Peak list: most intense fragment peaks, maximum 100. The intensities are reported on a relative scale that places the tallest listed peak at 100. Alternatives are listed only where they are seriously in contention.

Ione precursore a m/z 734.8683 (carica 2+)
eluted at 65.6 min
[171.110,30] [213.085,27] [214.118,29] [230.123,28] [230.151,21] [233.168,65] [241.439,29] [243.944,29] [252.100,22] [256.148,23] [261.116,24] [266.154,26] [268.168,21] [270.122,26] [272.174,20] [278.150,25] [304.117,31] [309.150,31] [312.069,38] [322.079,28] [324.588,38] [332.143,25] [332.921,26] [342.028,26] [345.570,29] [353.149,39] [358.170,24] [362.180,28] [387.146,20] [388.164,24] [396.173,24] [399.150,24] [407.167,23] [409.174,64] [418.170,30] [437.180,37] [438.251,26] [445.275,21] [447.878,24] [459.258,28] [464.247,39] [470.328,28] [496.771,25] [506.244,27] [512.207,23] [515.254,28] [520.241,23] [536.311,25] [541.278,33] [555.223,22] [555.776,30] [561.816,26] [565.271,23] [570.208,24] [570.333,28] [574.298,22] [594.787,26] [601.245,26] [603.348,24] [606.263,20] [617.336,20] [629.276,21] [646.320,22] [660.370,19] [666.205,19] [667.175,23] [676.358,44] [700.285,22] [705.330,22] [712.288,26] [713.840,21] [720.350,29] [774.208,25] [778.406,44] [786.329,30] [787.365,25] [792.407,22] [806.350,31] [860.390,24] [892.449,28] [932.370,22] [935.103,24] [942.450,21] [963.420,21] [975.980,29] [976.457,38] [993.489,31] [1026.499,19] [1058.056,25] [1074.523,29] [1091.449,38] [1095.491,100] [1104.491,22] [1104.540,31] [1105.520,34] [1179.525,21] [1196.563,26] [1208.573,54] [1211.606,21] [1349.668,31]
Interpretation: LFIGGEFVDAEGSK
Assignment confidence: 0.45
Observed mass: 1467.722 Da
Assignments:
606.26: y6
705.33: y7
1095.49: y11
1208.57: y12
617.34: b6
963.42: y9-H2O
233.17: a2

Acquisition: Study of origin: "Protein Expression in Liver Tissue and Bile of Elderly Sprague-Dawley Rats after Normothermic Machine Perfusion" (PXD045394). Sample origin: Rattus norvegicus. Liver tissue homogenized and lyophilized; bile after 6 h perfusion; FASP digestion and desalting; nanoHPLC (UltiMate 3000) coupled to ESI-QTOF Impact II; ProteinScape label-free quantification, emPAI for bile. The sample: strain: Sprague-Dawley; material: liver tissue. Proteins were subjected to digestion with trypsin. Instrument = impact II.